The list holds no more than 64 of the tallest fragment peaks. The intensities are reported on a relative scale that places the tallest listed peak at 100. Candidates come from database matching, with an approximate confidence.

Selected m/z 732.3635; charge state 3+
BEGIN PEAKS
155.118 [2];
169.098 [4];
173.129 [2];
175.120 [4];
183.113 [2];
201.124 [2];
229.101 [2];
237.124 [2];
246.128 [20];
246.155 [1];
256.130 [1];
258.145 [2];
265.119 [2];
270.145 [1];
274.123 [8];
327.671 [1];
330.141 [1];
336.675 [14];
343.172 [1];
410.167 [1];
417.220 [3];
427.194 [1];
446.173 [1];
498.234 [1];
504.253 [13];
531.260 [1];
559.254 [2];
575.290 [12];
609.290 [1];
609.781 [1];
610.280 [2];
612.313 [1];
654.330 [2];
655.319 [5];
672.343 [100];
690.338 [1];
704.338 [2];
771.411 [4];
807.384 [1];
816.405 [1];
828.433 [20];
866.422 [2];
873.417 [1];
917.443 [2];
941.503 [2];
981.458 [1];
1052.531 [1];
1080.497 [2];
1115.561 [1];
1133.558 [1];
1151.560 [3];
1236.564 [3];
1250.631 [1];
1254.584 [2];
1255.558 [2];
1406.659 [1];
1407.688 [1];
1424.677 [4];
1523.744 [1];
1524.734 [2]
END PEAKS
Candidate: C(cam)LN(deam)GLKETYSSLGVPASGNAR
Est. probability: 95%
Also possible: none
Chemical formula: C92H151N27O33S
Calculated monoisotopic mass: 2194.0688 Da
Precursor error: -0.1 ppm
Share of listed intensity explained: 88%
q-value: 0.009
Neutral mass: 2194.069 Da
Residues whose order the peaks leave open: C1-L2, N3-G4, K6-T8, G18-N19
Explained peaks:
BEGIN PEAKS
155.118 [2] "?";
169.098 [4] "int(PA)";
173.129 [2] "int(SL-28)";
175.120 [4] "y1";
183.113 [2] "int(SL-18)";
201.124 [2] "int(SL)";
229.101 [2] "?";
237.124 [2] "int(TY-28)";
246.128 [20] "a2";
246.155 [1] "y2";
256.130 [1] "int(PAS)";
258.145 [2] "int(KE)";
265.119 [2] "int(TY)";
270.145 [1] "?";
274.123 [8] "b2";
327.671 [1] "y7-18^2";
330.141 [1] "int(ASGN)";
336.675 [14] "y7^2";
343.172 [1] "y3-17";
410.167 [1] "?";
417.220 [3] "y4";
427.194 [1] "int(PASGN)";
446.173 [1] "b4";
498.234 [1] "int(PASGNA)";
504.253 [13] "y5";
531.260 [1] "a5";
559.254 [2] "b5";
575.290 [12] "y6";
609.290 [1] "?";
609.781 [1] "?";
610.280 [2] "?";
612.313 [1] "?";
654.330 [2] "y7-18";
655.319 [5] "y7-17";
672.343 [100] "y7";
690.338 [1] "?";
704.338 [2] "?";
771.411 [4] "y8";
807.384 [1] "?";
816.405 [1] "?";
828.433 [20] "y9";
866.422 [2] "?";
873.417 [1] "?";
917.443 [2] "b8";
941.503 [2] "?";
981.458 [1] "?";
1052.531 [1] "?";
1080.497 [2] "b9";
1115.561 [1] "?";
1133.558 [1] "?";
1151.560 [3] "?";
1236.564 [3] "b11-18";
1250.631 [1] "?";
1254.584 [2] "b11";
1255.558 [2] "?";
1406.659 [1] "b13-18";
1407.688 [1] "?";
1424.677 [4] "b13";
1523.744 [1] "b14";
1524.734 [2] "?"
END PEAKS

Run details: The protease here was trypsin. Mass spectrometer: Q Exactive.